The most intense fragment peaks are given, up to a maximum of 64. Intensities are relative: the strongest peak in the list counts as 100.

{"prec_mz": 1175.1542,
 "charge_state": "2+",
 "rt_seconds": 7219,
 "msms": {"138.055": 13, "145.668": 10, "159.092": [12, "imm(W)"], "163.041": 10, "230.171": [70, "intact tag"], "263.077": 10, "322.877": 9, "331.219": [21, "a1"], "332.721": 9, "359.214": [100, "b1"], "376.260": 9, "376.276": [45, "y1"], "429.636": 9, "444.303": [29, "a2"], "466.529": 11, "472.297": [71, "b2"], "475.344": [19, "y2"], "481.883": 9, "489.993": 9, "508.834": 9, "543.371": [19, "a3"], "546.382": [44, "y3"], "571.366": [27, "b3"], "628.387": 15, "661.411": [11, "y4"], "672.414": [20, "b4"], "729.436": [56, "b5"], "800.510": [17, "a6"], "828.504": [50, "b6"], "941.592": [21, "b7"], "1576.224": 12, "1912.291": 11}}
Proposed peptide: [+229.1629]-ELVTGVLWNLSSC[+57.0215]DAVK[+229.1629] (confident)
Calculated mass: 2348.2816 Da | Matched intensity: 80% | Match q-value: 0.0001 | Protein: Plakophilin-4 (Pkp4, Q68FH0) | Position in protein: 632-648 | Species: Mus musculus | Neutral mass: 2348.294 Da | Order not fixed by the main ion series: W8-C13

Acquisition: The sample analysed here came from Mus musculus. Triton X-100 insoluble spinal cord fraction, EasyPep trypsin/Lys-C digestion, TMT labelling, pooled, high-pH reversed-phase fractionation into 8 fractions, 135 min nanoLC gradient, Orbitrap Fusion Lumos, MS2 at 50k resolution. Sample conditions: material: spinal cord, Triton X-100 insoluble fraction; extract: 0.5% Triton X-100 insoluble fraction. Proteins were digested with trypsin. Acquisition was done on Orbitrap Fusion Lumos.